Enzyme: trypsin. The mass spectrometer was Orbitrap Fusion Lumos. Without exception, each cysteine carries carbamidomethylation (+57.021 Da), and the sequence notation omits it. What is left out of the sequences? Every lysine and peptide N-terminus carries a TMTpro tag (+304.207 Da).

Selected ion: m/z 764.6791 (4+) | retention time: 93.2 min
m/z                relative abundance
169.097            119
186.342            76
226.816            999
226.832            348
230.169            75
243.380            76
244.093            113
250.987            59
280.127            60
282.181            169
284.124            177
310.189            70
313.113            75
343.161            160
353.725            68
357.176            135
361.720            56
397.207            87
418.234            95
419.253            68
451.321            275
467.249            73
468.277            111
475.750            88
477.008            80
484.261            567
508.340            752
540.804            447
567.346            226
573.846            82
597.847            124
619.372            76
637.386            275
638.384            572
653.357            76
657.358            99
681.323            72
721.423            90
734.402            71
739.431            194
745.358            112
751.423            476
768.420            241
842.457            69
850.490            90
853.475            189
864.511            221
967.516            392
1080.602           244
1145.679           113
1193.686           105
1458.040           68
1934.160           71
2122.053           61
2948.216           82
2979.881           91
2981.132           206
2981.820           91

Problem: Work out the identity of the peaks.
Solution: y1 (451.321) | y2 (508.340) | y3 (637.386) | y4 (751.423) | y5 (864.511) | y8 (1145.679) | b1 (468.277) | b2 (567.346) | b3 (638.384) | b4 (739.431) | b5 (853.475) | b6 (967.516) | b7 (1080.602) | b8 (1193.686) | y3-H2O (619.372) | y3-H2O²⁺ (310.189) | y4-NH3 (734.402) | b4-H2O (721.423) | int PA (169.097) | int EN (244.093) | int PAL (282.181) | int DPA (284.124) | int ENV (343.161) | int IEN (357.176) | int DPAL (397.207)

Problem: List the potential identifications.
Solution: YVATNNLIENVIFDPALINEGK
Confidence in the match: 0.99
Lower-ranked matches: none

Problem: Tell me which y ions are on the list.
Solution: y1, y2, y3, y4, y5 and y8.

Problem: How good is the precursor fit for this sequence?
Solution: The error is -0.5 ppm, given a calculated m/z of 764.6794.

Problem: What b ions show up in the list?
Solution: b1, b2, b3, b4, b5, b6, b7 and b8.

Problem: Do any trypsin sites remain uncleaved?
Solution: Zero.